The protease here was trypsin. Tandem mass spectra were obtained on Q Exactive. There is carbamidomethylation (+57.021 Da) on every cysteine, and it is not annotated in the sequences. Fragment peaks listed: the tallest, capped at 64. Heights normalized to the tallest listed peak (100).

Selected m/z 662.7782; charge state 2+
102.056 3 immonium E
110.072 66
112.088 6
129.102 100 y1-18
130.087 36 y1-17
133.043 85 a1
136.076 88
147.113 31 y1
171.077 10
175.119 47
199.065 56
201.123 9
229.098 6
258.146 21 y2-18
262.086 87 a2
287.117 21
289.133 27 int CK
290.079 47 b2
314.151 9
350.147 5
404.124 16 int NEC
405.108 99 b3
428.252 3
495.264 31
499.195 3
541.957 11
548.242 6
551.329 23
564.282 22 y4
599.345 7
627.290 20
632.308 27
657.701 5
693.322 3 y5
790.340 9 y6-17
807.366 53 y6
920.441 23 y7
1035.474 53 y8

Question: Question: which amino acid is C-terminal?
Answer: Lysine, K.

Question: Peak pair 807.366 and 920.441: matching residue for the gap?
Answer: A difference of 113.075 is observed; it matches leucine or isoleucine (L/I), residue mass 113.084.

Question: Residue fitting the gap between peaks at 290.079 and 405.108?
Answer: Spacing 115.029 -> aspartate (D), residue mass 115.027.

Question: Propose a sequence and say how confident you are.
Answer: {"CEDINECKEK": "almost certain"}